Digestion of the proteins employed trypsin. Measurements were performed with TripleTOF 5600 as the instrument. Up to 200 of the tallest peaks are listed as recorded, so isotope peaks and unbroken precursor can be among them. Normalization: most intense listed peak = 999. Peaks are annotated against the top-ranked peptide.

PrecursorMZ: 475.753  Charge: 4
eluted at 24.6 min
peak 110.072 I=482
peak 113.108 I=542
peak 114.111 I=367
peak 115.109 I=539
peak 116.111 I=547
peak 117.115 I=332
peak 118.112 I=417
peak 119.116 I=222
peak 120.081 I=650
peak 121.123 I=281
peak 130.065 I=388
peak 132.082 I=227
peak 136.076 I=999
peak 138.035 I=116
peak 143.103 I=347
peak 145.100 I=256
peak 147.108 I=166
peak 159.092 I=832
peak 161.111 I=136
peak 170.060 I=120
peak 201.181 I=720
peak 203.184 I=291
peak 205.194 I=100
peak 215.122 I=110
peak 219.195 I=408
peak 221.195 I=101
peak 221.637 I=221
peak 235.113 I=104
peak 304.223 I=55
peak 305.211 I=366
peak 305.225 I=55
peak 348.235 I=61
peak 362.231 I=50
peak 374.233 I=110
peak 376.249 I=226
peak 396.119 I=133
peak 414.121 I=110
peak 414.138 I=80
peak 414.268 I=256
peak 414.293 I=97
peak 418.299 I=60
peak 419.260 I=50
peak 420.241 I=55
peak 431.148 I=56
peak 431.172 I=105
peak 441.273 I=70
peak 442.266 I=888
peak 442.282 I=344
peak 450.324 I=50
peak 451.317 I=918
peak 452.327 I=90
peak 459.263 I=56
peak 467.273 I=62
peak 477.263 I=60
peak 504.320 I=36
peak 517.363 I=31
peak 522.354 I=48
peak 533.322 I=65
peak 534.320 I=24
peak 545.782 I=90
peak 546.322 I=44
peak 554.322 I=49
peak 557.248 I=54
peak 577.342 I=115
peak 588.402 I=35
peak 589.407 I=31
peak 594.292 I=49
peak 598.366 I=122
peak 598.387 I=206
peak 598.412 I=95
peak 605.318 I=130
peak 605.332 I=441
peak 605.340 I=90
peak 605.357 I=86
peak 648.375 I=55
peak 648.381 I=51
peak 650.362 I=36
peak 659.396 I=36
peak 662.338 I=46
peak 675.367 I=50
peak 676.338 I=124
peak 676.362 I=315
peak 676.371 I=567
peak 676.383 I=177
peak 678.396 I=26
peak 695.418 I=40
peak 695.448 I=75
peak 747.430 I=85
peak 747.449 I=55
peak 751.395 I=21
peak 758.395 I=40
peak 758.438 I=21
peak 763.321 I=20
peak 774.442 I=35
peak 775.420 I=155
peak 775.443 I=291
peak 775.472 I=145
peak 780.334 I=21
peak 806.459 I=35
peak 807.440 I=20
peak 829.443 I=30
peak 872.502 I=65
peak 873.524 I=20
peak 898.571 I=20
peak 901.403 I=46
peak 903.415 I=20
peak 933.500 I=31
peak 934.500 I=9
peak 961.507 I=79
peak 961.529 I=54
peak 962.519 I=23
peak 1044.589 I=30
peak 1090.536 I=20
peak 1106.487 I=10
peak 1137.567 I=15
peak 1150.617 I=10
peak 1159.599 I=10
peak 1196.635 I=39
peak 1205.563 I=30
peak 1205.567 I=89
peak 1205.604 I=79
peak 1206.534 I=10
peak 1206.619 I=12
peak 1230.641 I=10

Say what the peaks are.
451.317 [y1 +K(+304.21)], 598.387 [y2 +F], 695.448 [y3 +P], 442.266 [b1 +(+304.21)-H], 221.637 [b1^2], 605.332 [b2 +Y], 676.371 [b3 +A], 775.443 [b4 +V], 961.529 [b5 +W], 545.782 [b6^2 +E], 1205.604 [b7 +D], 594.292 [b7-18^2], 414.268 [a1], 577.342 [a2], 648.375 [a3], 747.449 [a4], 110.072 [Imm-H], 136.076 [Imm-Y], 159.092 [Imm-W], 305.211 [cleaved tag], 113.108 [reporter], 114.111 [reporter], 115.109 [reporter], 116.111 [reporter], 117.115 [reporter], 118.112 [reporter], 119.116 [reporter]

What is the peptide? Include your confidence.
(+304.21)-HYAVWEDPFK(+304.21)
P(correct): 0.99

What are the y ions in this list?
y1, y2 and y3.

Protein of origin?
Puromycin-sensitive aminopeptidase (Ahy_B03g064170, A0A444ZZ57), residues 270 to 279; it is shared, with other genes numbering 1.

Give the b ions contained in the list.
b1, b2, b3, b4, b5, b6 and b7.